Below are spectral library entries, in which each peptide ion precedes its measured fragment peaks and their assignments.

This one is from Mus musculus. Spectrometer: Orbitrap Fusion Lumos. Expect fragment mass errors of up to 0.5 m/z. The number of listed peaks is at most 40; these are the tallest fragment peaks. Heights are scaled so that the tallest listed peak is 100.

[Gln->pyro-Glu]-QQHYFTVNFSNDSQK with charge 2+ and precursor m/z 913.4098
{129.1, 12.4%} = y1-H2O | {130.1, 10.1%} | {147.2, 8.4%} = y1 | {175.1, 8.8%} | {240.1, 6.8%} = b2
{256.1, 7.7%} | {257.2, 7.9%} = y2-H2O | {258.2, 11.4%} = y2-NH3 | {273.1, 13.5%} | {301.2, 6.4%}
{303.3, 19.8%} | {315.2, 6.5%} | {349.2, 37.4%} = a3 | {350.1, 8.7%} | {359.1, 6.6%} = b3-H2O
{360.2, 7.0%} = b3-NH3 | {362.2, 14.8%} = y3 | {377.2, 100.0%} = b3 | {378.1, 13.2%} = b3 M+1 | {477.2, 8.5%} = y4
{489.2, 9.6%} | {512.2, 42.7%} = a4 | {513.2, 7.9%} | {540.2, 42.1%} = b4 | {541.3, 10.5%} = b4 M+1
{591.3, 9.1%} = y5 | {640.3, 7.1%} | {641.2, 8.0%} | {659.2, 9.0%} = a5 | {661.4, 7.3%}
{678.3, 12.3%} = y6 | {687.3, 18.0%} = b5 | {770.2, 22.6%} = b6-H2O | {771.2, 9.5%} = b6-H2O M+1 | {788.3, 6.4%} = b6
{825.3, 7.2%} = y7 | {869.4, 6.9%} = b7-H2O | {939.4, 10.9%} = y8 | {1001.4, 7.4%} = b8 | {1139.6, 7.0%} = y10
Assignment confidence: near certain